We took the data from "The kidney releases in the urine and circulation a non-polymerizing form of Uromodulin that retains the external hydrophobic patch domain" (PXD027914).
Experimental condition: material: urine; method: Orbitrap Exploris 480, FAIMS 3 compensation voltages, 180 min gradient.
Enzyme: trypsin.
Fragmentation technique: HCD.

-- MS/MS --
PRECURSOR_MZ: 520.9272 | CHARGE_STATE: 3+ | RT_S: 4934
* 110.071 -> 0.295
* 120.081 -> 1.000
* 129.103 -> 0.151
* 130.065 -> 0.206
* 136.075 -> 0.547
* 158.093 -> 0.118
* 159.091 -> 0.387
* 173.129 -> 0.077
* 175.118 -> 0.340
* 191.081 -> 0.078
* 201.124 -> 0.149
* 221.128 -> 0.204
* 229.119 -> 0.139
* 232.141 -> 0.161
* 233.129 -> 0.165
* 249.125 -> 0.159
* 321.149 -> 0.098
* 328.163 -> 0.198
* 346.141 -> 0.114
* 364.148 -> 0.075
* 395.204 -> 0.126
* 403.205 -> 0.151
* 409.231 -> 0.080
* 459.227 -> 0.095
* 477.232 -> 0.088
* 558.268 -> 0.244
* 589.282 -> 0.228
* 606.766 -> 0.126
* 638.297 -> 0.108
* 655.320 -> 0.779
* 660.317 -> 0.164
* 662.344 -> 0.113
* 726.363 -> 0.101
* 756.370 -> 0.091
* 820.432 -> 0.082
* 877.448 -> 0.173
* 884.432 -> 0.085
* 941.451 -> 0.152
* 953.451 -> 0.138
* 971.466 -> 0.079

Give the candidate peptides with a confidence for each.
IDTFLSQTPYGYR - 99%

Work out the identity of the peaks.
120.081 F immonium | 136.075 Y immonium | 158.093 y1-NH3 | 175.118 y1 | 201.124 a2 | 221.128 internal TF-CO | 229.119 b2 | 249.125 internal TF | 321.149 y2-NH3 | 328.163 y5^2+ | 346.141 internal DTF-H2O | 364.148 internal DTF | 395.204 y3 | 459.227 b4-H2O | 477.232 b4 | 558.268 y4 | 638.297 y5-NH3 | 655.320 y5 | 756.370 y6 | 884.432 y7 | 953.451 y8-H2O | 971.466 y8

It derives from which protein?
Glutaminyl-peptide cyclotransferase (QPCT, Q16769), residues 106 to 118.